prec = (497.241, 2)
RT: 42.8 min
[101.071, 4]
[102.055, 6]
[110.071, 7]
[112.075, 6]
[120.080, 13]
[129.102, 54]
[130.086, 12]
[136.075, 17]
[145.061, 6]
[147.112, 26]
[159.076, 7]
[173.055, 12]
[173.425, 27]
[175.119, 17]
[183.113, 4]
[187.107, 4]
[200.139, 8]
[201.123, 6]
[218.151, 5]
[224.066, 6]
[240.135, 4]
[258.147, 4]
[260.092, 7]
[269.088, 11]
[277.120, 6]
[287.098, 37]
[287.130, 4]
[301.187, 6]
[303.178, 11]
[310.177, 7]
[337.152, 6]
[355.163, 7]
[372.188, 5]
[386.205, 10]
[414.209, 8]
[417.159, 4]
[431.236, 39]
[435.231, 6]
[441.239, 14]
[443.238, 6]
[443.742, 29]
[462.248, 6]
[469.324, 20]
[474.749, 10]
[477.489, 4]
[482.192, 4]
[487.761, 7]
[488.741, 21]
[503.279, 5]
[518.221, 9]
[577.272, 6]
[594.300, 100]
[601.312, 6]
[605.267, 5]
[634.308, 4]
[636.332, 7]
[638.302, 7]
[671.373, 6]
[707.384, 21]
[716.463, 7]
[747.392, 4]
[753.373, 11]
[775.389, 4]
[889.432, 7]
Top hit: DGNIYQQR [very high, 99%]
Modified residues: none
Explained intensity: 38%
Bonds covered: 6 of 7
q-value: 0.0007
Observed mass: 992.467 Da
Fragment annotation:
| m/z | ion |
|---|---|
| 175.12 | y1 |
| 303.18 | y2 |
| 431.24 | y3 |
| 594.30 | y4 |
| 707.38 | y5 |
| 173.06 | b2 |
| 287.10 | b3 |
| 414.21 | y3-NH3 |
| 577.27 | y4-NH3 |
| 269.09 | b3-H2O |
| 145.06 | a2 |
| 101.07 | Imm-Q |
| 136.08 | Imm-Y |

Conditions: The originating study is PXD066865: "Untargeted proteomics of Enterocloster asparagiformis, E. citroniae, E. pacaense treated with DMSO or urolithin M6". Experimental condition: material: cell lysate; treatment: vehicle (DMSO); time: 4 h. enzyme=trypsin. The peptides were measured on Orbitrap Fusion.